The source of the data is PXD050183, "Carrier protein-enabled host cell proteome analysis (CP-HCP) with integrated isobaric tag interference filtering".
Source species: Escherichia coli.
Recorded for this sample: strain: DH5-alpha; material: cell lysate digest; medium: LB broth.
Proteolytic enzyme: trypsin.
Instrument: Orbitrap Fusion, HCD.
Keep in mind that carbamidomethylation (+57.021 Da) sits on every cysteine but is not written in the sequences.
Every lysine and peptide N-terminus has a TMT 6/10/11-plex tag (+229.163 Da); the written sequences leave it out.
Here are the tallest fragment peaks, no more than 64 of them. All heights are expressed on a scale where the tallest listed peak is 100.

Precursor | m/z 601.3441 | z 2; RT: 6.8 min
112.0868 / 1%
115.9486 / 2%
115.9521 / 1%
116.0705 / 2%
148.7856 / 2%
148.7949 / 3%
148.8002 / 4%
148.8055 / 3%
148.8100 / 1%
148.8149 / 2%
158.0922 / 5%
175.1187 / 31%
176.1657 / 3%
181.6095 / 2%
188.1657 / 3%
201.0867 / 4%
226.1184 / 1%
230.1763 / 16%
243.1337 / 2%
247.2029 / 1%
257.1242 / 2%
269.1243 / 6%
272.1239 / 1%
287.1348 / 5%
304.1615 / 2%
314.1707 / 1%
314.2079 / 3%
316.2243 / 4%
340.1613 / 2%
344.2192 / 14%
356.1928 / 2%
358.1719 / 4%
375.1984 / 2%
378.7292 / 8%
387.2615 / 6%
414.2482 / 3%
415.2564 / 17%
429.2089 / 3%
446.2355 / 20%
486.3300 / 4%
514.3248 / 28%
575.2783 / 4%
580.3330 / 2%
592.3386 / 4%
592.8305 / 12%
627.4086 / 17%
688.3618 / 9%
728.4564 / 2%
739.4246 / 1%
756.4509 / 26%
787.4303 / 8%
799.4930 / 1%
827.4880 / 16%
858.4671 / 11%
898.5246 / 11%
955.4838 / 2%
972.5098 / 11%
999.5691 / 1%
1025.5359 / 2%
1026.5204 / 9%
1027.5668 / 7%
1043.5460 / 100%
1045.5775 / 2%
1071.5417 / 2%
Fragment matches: y(1) +R 175.1187, y(2) +E 304.1615, y(3) +A 375.1984, y(4) +A 446.2355, y(5) +E 575.2783, y(6) +I 688.3618, y(7) +V 787.4303, y(8) +A 858.4671, b(1) +N 344.2192, b(2) +A 415.2564, b(3) +V 514.3248, b(4) +I 627.4086, b(5) +E 756.4509, b(6) +A 827.4880, b(7) +A 898.5246, b(8) +E 1027.5668, y(1)-NH3 158.0922, y(2)-NH3 287.1348, y(3)-NH3 358.1719, y(4)-NH3 429.2089, b(5)-NH3 739.4246, a(1) 316.2243, a(2) 387.2615, a(3) 486.3300, a(5) 728.4564, a(6) 799.4930, a(8) 999.5691, precursor-H2O++ 592.3386, precursor-NH3++ 592.8305, internal-EA 201.0867, internal-IE 243.1337, internal-EAA 272.1239, internal-IEA 314.1707, immonium R-NH3 112.0868
Putative peptide: NAVIEAAER, very high, 99%
PTMs: only the fixed ones; Elemental formula: C48[13C]4H89N14[15N]O17; Explained intensity: 59%; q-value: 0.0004; Source protein: Glutamate-1-semialdehyde 2,1-aminomutase (hemL, Q8X4V5); Position in protein: 73-81; Organism: Escherichia coli; Neutral mass: 1200.674 Da; Order taken from the database: none